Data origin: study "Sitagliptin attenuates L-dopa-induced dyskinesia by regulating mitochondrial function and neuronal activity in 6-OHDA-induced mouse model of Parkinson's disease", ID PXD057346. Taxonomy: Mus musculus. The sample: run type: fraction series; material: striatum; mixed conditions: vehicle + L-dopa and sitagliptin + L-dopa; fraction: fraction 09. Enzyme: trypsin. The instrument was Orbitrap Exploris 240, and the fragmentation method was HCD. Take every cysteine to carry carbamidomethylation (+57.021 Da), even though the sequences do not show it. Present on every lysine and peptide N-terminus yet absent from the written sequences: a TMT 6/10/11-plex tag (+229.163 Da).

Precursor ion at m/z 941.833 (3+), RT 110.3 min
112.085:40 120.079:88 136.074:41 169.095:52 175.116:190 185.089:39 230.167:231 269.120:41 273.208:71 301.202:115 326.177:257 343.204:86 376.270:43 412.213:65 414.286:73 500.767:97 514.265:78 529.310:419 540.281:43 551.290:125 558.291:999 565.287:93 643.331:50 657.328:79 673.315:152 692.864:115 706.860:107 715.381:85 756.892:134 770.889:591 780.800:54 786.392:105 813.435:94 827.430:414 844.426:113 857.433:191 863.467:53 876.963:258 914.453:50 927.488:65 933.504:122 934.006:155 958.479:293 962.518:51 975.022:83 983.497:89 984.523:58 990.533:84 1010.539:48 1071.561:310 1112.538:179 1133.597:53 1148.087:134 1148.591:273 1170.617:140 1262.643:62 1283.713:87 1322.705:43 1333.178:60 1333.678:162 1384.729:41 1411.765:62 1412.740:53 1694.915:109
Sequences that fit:
* ALDWEREPSVQLVLTALDGGTPAR | 0.99
Molecular formula: C122[13C]4H204N33[15N]O39 | Theoretical neutral mass: 2822.5129 Da | Protein match: Protocadherin gamma-C3 (Pcdhgc3, Q91XX1) | Residues: 201-224
Peak labels: 175.116 y1 +R; 343.204 y3 +PA; 558.291 y6 +GGT; 673.315 y7 +D; 786.392 y8 +L; 857.433 y9 +A; 958.479 y10 +T; 1071.561 y11 +L; 1283.713 y13 +LV; 1411.765 y14 +Q; 1694.915 y17 +PSV; 990.533 y19^2 +RE; 1148.087 y21^2 +WE; 301.202 b1 +A; 414.286 b2 +L; 529.310 b3 +D; 715.381 b4 +W; 844.426 b5 +E; 500.767 b6^2 +R; 565.287 b7^2 +E; 657.328 b9^2 +PS; 706.860 b10^2 +V; 770.889 b11^2 +Q; 827.430 b12^2 +L; 876.963 b13^2 +V; 933.504 b14^2 +L; 1133.597 b18^2; 326.177 y3-17; 540.281 y6-18; 983.497 b6-17; 1112.538 b7-17; 975.022 b15-18^2; 1010.539 b16-18^2; 273.208 a1; 169.095 int PA; 185.089 int PS; 412.213 int PSVQ; 112.085 imm(R-17); 230.167 tag ion; 934.006 b14^2 isotope; 1148.591 y21^2 isotope